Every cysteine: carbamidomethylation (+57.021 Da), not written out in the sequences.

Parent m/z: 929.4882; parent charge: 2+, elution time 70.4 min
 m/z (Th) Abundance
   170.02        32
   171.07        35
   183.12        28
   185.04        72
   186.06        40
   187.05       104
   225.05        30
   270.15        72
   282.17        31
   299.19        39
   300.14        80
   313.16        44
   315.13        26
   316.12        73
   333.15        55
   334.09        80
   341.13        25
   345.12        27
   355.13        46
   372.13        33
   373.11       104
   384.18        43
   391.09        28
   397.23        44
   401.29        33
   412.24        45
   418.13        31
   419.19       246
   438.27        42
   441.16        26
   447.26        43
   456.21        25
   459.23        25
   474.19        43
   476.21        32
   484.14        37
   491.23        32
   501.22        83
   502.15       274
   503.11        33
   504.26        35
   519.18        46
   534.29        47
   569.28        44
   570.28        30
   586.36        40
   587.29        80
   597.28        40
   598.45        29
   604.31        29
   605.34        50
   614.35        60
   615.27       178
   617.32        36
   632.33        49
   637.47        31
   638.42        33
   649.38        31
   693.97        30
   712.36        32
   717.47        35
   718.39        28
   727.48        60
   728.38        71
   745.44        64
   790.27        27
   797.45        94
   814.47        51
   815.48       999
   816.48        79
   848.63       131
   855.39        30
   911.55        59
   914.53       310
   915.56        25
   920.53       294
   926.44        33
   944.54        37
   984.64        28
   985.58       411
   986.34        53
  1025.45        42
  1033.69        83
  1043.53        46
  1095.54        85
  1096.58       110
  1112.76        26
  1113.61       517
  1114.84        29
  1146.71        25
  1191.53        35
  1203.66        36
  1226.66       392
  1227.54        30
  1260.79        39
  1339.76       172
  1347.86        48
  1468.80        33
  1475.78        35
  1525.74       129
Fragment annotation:
185.04  y1
316.12  b3-NH3
333.15  b3
372.13  b4-H2O
373.11  b4-NH3
401.29  y3-H2O
419.19  y3
491.23  a5
501.22  b5-H2O
502.15  b5-NH3
503.11  b5-NH3 isotope
519.18  b5
534.29  y4
587.29  y5-H2O
604.31  a6
605.34  y5
615.27  b6-NH3
632.33  b6
717.47  a7
718.39  y6
728.38  b7-NH3
745.44  b7
797.45  y7-H2O
815.48  y7
816.48  y7 isotope
855.39  b8-H2O
914.53  y8
915.56  y8 isotope
920.53  parent-H2O++
926.44  b9-H2O
944.54  b9
985.58  y9
1025.45  b10-H2O
1043.53  b10
1095.54  y10-H2O
1096.58  y10-NH3
1113.61  y10
1226.66  y11
1227.54  y11 isotope
1339.76  y12
1468.80  y13
1525.74  y14
Proposed sequence: QGFGELLQAVPLADSFR[Label:13C(6)15N(4)] [near certain]
Modifications: a heavy SILAC label on R17 | Theoretical neutral mass: 1856.9660 Da | Precursor error: -2.2 ppm | Share of listed intensity explained: 70% | Cleavages seen: 13 of 16 | Protein match: DNA repair nuclease/redox regulator APEX1 (APEX1, P27695) | Position in protein: 238-254 | Taxon: Homo sapiens | Precursor neutral mass: 1856.962 Da | Order not shown by the fragments: Q1-F3, S15-F16

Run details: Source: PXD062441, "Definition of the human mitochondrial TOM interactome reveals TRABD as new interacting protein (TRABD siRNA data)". The sample derives from Homo sapiens. The sample: strain: HEK293 Flp-In T-REx; material: whole cell lysate; medium: SILAC DMEM high glucose with 10% dialyzed FBS; time: 72 h after siRNA transfection; silac mix: TRABD siRNA versus non-targeting siRNA. Protein cleavage by trypsin. Instrument and fragmentation method: Orbitrap Ascend, HCD. Fragment tolerance: 0.5 m/z.